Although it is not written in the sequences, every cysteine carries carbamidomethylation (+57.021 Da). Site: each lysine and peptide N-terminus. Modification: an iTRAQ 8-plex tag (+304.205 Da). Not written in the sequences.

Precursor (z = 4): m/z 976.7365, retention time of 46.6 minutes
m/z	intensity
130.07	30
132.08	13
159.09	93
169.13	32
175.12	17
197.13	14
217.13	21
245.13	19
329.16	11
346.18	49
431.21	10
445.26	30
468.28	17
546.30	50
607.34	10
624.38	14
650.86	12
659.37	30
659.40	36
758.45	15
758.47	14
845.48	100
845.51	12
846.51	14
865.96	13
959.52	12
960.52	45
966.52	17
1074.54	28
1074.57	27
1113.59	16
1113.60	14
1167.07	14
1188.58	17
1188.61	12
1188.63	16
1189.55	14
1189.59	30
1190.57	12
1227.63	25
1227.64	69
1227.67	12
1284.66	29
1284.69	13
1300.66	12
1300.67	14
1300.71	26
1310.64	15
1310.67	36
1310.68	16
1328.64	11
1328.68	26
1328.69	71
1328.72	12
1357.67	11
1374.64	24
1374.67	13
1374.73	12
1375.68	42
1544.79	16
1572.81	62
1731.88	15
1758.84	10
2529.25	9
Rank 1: YRPSSAFNTPFWTTNSGNPVWNNN(+0.98)SVLTVGNR isolated at M+1 (80%)
Assignments: 845.48 [y8]; 159.09 [immonium W]; 1328.69 [b9]; 1227.64 [b8]; 1572.81 [b11]; 546.30 [y5]; 346.18 [y3]; 960.52 [y9]; 1375.68 [y12 isotope]; 169.13 [internal PV-CO]; 659.37 [y6]; 445.26 [y4]; 1074.57 [y10]; 217.13 [internal PF-CO]; 245.13 [internal PF]; 175.12 [y1]; 468.28 [b1]; 966.52 [b6]; 1310.68 [b9-H2O]; 758.45 [y7]; 1113.60 [b7]; 197.13 [internal PV]; 624.38 [b2]; 1167.07 [b18++]; 1374.67 [y12]; 1188.61 [y11]; 1357.67 [y12-NH3]; 329.16 [y3-NH3]; 431.21 [internal PFW]; 607.34 [b2-NH3]; 2529.25 [b20]

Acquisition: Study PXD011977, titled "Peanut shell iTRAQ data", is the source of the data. The sample under study is from Arachis hypogaea. The sample: run type: fraction series; material: shell; extract: high-pH reversed-phase peptide fraction; itraq channels: mixed treatment conditions. The protease here was trypsin. Recorded on TripleTOF 5600.